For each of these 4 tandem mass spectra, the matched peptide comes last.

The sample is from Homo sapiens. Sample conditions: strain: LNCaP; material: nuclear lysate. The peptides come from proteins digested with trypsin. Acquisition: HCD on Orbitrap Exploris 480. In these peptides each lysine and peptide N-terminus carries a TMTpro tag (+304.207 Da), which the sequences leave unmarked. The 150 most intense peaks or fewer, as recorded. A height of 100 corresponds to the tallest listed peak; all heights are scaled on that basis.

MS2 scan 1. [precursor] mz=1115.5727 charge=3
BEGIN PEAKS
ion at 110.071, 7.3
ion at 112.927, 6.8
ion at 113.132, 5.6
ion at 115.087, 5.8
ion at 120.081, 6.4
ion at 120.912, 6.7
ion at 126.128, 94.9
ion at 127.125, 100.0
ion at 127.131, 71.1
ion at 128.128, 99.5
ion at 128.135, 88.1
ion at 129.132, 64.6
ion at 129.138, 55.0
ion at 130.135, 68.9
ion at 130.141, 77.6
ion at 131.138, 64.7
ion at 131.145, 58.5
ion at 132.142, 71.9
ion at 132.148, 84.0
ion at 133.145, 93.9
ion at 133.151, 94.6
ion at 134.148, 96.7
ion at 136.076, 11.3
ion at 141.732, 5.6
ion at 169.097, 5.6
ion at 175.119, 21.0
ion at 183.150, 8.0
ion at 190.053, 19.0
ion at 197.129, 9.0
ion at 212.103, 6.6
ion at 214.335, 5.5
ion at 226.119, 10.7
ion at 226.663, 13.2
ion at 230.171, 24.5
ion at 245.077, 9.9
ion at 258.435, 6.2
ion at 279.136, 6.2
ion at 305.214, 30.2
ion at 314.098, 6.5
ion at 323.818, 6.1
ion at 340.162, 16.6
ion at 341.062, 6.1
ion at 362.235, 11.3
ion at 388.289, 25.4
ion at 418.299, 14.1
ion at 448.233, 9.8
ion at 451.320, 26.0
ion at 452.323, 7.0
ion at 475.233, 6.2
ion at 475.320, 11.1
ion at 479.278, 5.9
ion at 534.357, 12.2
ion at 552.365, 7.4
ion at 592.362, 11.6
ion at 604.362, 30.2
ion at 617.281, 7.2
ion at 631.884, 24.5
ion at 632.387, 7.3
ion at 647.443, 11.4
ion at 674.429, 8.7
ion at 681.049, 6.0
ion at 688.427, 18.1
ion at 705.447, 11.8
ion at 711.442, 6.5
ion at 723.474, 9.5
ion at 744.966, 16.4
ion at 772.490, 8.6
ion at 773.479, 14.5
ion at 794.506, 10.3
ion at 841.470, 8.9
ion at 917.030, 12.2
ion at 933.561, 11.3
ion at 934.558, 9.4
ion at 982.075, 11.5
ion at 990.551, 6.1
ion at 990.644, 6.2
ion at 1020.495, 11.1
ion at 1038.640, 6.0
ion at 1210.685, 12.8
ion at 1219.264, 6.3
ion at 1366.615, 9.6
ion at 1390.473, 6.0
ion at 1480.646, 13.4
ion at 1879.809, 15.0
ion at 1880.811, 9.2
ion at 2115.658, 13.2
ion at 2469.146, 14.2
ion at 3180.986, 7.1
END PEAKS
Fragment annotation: y1 (175.119), y4 (448.233), y9 (1020.495), y13 (1480.646), b2 (479.278), b3 (592.362), b4 (705.447), b6 (933.561), b9-H2O 2+ (772.490), cleaved tag (305.214), tag reporter (126.128), tag reporter (127.125), tag reporter (127.131), tag reporter (128.128), tag reporter (128.135), tag reporter (129.132), tag reporter (129.138), tag reporter (130.135), tag reporter (130.141), tag reporter (131.138), tag reporter (131.145), tag reporter (132.142), tag reporter (132.148), tag reporter (133.145), tag reporter (133.151), tag reporter (134.148), b6 iso1 (934.558)
First choice: SSILLDVKPWDDETDMAQLEACVR selected as M+2 (fairly high)

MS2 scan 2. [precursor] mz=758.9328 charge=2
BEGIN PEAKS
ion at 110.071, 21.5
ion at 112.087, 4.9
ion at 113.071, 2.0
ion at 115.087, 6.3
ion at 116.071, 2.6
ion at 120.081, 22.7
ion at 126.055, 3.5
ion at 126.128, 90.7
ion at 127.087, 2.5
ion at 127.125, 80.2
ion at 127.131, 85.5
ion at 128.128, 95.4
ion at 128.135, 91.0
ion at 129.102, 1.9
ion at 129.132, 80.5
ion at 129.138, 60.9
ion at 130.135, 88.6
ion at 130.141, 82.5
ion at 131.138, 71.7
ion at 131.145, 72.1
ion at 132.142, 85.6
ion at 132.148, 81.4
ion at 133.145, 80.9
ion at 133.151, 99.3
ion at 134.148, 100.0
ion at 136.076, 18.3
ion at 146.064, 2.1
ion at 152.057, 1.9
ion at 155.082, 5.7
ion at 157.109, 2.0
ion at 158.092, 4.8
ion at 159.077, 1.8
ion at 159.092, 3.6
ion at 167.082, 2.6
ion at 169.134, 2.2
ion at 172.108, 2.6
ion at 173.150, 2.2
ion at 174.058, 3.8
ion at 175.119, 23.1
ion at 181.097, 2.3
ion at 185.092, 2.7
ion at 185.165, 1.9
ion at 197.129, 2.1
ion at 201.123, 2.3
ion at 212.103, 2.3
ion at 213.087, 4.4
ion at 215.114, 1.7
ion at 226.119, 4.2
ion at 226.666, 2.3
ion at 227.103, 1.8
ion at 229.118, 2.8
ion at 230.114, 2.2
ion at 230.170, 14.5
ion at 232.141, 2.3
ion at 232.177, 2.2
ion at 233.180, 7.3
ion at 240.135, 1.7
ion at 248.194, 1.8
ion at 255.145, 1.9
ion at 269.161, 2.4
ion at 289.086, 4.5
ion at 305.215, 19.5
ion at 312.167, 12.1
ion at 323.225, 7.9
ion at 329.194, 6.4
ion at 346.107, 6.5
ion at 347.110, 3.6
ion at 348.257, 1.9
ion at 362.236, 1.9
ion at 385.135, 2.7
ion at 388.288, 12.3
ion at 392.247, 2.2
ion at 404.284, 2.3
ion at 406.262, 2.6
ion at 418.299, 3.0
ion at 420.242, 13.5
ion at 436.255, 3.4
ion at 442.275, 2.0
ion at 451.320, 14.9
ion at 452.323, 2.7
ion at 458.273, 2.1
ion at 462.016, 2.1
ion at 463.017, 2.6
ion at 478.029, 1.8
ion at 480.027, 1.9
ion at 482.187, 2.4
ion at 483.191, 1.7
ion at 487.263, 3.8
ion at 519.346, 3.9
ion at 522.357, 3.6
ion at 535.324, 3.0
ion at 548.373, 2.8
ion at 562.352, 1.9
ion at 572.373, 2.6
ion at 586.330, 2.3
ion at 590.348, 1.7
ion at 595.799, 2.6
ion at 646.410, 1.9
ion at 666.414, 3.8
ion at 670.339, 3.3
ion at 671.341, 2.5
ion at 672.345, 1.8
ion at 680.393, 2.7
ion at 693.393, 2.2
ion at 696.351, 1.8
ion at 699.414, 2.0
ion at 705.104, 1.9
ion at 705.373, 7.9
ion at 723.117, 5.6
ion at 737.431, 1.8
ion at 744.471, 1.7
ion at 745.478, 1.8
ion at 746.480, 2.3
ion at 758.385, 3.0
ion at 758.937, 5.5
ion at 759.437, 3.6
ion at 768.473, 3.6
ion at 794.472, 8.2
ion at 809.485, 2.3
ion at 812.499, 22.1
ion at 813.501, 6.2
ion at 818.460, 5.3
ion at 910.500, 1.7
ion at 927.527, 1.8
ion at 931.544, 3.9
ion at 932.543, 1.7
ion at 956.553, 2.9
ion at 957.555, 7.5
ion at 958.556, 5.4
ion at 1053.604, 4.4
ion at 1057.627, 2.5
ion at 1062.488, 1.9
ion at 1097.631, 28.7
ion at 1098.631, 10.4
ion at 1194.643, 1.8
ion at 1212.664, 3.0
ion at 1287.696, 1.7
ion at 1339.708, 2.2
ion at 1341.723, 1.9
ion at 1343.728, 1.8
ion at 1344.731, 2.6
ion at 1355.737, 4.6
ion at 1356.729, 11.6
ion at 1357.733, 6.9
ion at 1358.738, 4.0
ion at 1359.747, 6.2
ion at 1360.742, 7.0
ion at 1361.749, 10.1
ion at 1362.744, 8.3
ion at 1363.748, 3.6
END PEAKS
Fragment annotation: y1 (175.119), y2 (232.141), y3 (329.194), y5 (487.263), y6 (586.330), y7 (699.414), y8 (812.499), y9 (927.527), y11 (1097.631), b1 (420.242), b3 (590.348), b4 (705.373), b5 (818.460), b6 (931.544), y1-H2O (157.109), y1-NH3 (158.092), y2-NH3 (215.114), y3-NH3 (312.167), y9-NH3 (910.500), a1 (392.247), a3 (562.352), prec 2+ (758.937), imm. R-NH3 (112.087), cleaved tag (305.215), tag reporter (126.128), tag reporter (127.125), tag reporter (127.131), tag reporter (128.128), tag reporter (128.135), tag reporter (129.132), tag reporter (129.138), tag reporter (130.135), tag reporter (130.141), tag reporter (131.138), tag reporter (131.145), tag reporter (132.142), tag reporter (132.148), tag reporter (133.145), tag reporter (133.151), tag reporter (134.148), prec 2+ iso1 (759.437), y8 iso1 (813.501), b6 iso1 (932.543), y11 iso1 (1098.631)
First choice: N[Deamidated]GIDILVGTPGR (high)

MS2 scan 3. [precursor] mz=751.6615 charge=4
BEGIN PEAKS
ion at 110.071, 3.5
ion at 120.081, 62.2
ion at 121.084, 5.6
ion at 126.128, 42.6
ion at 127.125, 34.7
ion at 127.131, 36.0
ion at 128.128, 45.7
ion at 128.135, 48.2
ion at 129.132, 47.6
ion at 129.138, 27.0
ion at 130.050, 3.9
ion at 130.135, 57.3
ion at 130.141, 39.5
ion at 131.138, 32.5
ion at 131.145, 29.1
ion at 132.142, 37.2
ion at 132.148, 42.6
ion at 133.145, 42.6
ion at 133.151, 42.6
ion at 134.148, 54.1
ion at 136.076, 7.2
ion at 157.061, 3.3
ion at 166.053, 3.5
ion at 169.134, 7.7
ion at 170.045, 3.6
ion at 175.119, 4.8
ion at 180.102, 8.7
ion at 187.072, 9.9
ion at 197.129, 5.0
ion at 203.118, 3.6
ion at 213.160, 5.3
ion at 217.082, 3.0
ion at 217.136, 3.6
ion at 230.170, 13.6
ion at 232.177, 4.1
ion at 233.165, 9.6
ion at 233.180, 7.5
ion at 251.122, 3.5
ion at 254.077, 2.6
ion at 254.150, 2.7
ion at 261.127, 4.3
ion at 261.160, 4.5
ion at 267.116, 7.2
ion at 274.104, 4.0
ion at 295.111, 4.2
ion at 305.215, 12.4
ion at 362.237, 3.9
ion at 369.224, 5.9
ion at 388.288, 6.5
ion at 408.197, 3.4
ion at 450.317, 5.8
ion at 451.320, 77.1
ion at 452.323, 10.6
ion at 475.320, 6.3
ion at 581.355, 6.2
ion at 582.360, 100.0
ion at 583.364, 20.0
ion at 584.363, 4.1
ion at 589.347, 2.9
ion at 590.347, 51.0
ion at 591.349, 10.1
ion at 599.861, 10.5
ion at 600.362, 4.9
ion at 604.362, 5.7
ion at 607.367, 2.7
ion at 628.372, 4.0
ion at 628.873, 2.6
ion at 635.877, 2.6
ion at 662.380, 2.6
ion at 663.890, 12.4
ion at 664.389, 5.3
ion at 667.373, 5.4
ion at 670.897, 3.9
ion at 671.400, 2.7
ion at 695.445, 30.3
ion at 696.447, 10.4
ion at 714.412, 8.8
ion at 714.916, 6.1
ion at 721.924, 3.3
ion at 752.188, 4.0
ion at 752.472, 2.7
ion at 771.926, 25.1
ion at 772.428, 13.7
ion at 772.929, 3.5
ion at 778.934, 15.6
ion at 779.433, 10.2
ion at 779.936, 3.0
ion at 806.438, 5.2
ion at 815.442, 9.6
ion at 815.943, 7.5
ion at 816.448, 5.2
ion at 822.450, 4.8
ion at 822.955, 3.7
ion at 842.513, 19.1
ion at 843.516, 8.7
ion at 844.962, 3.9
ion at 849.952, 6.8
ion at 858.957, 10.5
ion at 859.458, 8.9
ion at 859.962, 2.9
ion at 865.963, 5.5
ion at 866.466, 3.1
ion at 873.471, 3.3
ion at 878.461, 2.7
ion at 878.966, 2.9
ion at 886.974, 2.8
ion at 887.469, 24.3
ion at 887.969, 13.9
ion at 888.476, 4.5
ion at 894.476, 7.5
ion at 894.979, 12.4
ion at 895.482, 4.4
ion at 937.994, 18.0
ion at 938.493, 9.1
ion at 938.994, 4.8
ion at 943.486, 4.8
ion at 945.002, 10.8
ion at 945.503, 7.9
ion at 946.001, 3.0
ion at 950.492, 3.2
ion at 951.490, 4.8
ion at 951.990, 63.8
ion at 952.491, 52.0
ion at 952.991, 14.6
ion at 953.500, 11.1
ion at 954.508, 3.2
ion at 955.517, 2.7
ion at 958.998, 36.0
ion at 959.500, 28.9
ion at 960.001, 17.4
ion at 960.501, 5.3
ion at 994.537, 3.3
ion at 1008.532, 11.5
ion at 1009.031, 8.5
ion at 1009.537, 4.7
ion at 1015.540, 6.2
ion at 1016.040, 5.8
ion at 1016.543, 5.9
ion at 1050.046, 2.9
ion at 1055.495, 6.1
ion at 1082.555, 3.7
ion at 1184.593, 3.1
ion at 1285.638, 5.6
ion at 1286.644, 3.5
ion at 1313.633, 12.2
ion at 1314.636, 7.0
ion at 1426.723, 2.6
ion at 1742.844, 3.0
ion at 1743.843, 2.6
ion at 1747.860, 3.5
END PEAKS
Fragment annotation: y1 (451.320), y2 (582.360), y3 (695.445), y4 (842.513), b1 (362.237), b2 (475.320), b3 (604.362), b10 2+ (670.897), b12 2+ (778.934), b13 2+ (822.450), b14 2+ (865.963), b15 2+ (894.476), b16 2+ (958.998), b17 2+ (1015.540), y15-H2O 2+ (943.486), b10-NH3 2+ (662.380), b16-NH3 2+ (950.492), internal GE (187.072), internal TD (217.082), internal FL-CO (233.165), internal FL (261.160), internal SGE (274.104), imm. F (120.081), cleaved tag (305.215), tag reporter (126.128), tag reporter (127.125), tag reporter (127.131), tag reporter (128.128), tag reporter (128.135), tag reporter (129.132), tag reporter (129.138), tag reporter (130.135), tag reporter (130.141), tag reporter (131.138), tag reporter (131.145), tag reporter (132.142), tag reporter (132.148), tag reporter (133.145), tag reporter (133.151), tag reporter (134.148), imm. F iso1 (121.084), y1 iso1 (452.323), y2 iso1 (583.364), y2 iso2 (584.363), b10 2+ iso1 (671.400), y3 iso1 (696.447), b12 2+ iso1 (779.433), b12 2+ iso2 (779.936), b13 2+ iso1 (822.955), y4 iso1 (843.516), b14 2+ iso1 (866.466), b15 2+ iso1 (894.979), b15 2+ iso2 (895.482), b16 2+ iso1 (959.500), b16 2+ iso2 (960.001), b16 2+ iso3 (960.501), b17 2+ iso1 (1016.040), b17 2+ iso2 (1016.543)
First choice: GLEPERIIGATDSSGELMFLMK selected as M+1 (high)

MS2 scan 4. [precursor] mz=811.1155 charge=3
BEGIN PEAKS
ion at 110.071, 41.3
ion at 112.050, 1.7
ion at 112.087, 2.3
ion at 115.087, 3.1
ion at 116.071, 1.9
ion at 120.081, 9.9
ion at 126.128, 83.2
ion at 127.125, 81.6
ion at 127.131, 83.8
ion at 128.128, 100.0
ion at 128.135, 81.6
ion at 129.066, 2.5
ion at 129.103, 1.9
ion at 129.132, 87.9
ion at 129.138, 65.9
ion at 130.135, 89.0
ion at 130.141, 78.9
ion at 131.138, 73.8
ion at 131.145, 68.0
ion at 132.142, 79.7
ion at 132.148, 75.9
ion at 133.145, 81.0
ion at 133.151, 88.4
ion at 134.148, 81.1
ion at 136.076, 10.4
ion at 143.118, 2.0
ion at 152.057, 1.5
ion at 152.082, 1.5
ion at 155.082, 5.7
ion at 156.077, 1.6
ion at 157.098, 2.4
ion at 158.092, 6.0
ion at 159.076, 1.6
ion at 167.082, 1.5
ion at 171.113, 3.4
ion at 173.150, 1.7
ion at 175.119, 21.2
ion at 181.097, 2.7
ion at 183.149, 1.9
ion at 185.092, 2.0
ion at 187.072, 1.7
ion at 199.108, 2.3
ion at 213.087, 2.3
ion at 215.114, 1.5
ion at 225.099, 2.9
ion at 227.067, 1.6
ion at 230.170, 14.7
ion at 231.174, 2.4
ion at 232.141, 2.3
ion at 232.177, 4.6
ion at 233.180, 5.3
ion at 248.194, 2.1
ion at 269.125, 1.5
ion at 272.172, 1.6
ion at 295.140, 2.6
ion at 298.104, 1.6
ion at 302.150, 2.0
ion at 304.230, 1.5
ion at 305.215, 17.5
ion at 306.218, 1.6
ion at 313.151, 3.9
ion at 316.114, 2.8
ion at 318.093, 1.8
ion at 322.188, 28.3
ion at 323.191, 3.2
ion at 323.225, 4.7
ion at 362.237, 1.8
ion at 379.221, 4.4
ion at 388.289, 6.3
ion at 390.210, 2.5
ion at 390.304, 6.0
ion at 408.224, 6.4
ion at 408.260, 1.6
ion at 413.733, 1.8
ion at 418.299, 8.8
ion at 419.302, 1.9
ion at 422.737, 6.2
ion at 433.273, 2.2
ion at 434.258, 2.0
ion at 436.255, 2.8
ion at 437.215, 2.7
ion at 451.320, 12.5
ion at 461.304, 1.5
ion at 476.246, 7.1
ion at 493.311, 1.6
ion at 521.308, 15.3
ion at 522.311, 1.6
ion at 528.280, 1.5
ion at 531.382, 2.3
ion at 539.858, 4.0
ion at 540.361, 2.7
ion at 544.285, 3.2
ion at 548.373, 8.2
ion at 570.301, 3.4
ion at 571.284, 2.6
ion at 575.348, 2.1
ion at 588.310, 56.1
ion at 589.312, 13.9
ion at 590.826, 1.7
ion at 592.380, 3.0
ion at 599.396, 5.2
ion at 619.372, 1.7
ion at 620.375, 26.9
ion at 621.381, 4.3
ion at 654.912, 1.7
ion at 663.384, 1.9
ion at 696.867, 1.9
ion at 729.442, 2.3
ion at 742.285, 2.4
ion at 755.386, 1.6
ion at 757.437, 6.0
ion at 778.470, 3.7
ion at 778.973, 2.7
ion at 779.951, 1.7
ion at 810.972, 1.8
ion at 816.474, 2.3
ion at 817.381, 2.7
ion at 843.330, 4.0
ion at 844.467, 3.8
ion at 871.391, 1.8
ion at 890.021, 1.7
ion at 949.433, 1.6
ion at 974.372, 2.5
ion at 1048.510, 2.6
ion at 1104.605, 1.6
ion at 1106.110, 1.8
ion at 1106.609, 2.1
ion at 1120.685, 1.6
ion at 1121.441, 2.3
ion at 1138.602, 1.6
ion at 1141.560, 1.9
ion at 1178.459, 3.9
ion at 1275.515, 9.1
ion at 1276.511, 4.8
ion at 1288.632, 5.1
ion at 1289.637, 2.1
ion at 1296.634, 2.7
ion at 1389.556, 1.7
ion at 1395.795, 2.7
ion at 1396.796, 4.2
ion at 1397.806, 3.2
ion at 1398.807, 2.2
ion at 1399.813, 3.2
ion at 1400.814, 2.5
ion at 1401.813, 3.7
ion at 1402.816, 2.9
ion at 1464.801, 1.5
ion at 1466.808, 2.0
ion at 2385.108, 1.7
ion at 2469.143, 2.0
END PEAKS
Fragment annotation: y1 (175.119), y2 (232.141), y4 (390.210), y6 (588.310), y9 (817.381), b1 (418.299), b2 (531.382), b4 2+ (539.858), y1-NH3 (158.092), y2-NH3 (215.114), y6-H2O (570.301), y6-NH3 (571.284), y12-CH4SO (1141.560), y13-CH4SO (1288.632), a1 (390.304), imm. R-NH3 (112.087), imm. F (120.081), cleaved tag (305.215), tag reporter (126.128), tag reporter (127.125), tag reporter (127.131), tag reporter (128.128), tag reporter (128.135), tag reporter (129.132), tag reporter (129.138), tag reporter (130.135), tag reporter (130.141), tag reporter (131.138), tag reporter (131.145), tag reporter (132.142), tag reporter (132.148), tag reporter (133.145), tag reporter (133.151), tag reporter (134.148), cleaved tag iso1 (306.218), b1 iso1 (419.302), b4 2+ iso1 (540.361), y6 iso1 (589.312), y13-CH4SO iso1 (1289.637)
First choice: IIKDFM[Oxidation]IQGGDPTGTGR selected as M+1 (high)